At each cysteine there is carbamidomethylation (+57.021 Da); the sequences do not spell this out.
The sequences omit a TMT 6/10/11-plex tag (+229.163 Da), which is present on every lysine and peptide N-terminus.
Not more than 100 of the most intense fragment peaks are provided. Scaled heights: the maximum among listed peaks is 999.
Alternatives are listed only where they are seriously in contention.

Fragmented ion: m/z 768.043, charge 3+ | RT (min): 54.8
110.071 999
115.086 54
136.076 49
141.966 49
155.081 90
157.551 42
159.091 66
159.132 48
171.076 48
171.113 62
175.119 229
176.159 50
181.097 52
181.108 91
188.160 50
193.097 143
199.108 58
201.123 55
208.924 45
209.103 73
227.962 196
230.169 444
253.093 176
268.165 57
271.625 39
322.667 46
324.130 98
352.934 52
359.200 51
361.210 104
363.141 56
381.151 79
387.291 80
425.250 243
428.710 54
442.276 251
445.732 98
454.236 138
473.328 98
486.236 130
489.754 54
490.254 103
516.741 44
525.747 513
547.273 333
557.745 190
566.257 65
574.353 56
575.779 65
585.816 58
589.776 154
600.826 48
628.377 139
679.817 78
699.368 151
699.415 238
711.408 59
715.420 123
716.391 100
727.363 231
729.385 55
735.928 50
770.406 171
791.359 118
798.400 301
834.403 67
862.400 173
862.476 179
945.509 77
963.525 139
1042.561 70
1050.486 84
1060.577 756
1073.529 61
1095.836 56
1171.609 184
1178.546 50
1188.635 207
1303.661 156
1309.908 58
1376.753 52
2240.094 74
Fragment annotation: 110.071 imm. H, 136.076 imm. Y, 155.081 GP internal, 171.113 GI internal, 175.119 y1, 181.097 PT-H2O internal, 181.108 AH-CO internal, 199.108 PT internal, 209.103 AH internal, 230.169 intact tag, 253.093 HD internal, 268.165 PGI internal, 324.130 AHD internal, 361.210 b1, 381.151 HDQ internal, 425.250 y4-NH3, 442.276 y4, 490.254 b2, 547.273 b3, 557.745 b8^2, 585.816 y11-H2O^2, 628.377 y6, 699.415 y7, 727.363 b5-CH4SO, 791.359 b5, 798.400 b6-CH4SO, 834.403 a6, 862.400 b6, 862.476 y8, 945.509 y9-H2O, 963.525 y9, 1042.561 y10-H2O, 1050.486 b8-CH4SO, 1060.577 y10, 1171.609 y11-NH3, 1178.546 b9-CH4SO, 1188.635 y11, 1303.661 y12
Best candidate: MEGPM(+15.99)AHDQPTYASVPGIR, almost certain
Elemental formula: C96[13C]4H157N26[15N]O31S2
Calculated monoisotopic mass: 2301.1085 Da
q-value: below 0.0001
From protein: Doublesex cognate 73A (dsx-c73A, Q9VV62)
Location: 615-633
Measured neutral mass: 2301.107 Da
Stretches of unproven order: P4-M5, S14-V15, P16-I18

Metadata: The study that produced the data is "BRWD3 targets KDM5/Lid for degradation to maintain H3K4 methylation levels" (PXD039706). The specimen is from Drosophila melanogaster. Sample conditions: material: embryos; time: 18-24 h after egg laying; extract: anti-HA immunoprecipitation; mixed conditions: BRWD3-HA IP and Oregon-R control IP, 3 replicates each. Digestion of the proteins employed trypsin. Mass spectrometer: Orbitrap Fusion. Fragmentation method: HCD.